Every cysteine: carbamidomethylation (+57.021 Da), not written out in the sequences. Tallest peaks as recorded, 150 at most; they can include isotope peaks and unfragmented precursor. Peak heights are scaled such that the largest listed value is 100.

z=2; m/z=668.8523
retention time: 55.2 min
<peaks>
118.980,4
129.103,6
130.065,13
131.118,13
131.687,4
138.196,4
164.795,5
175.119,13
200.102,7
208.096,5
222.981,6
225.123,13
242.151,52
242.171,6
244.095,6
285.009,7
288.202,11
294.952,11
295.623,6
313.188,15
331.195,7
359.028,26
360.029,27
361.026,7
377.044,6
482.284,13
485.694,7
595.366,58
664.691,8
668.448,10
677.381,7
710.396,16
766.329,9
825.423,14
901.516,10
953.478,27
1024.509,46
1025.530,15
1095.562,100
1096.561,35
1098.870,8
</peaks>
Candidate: LQAAQDDLGHLR 99%
Mass error: +0.4 ppm
Explained intensity: 64%
Protein: Rab GTPase-binding effector protein 1 (RABEP1, Q15276)
Neutral mass: 1335.690 Da
Fragment annotation:
175.119	y(1)
200.102	QA internal
225.123	b(2)-NH3
242.151	b(2)
244.095	QD internal
288.202	y(2)
313.188	b(3)
482.284	y(4)
595.366	y(5)
710.396	y(6)
825.423	y(7)
953.478	y(8)
1024.509	y(9)
1095.562	y(10)
1096.561	y(10) M+1

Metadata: Sample: Homo sapiens. Fragmented by HCD.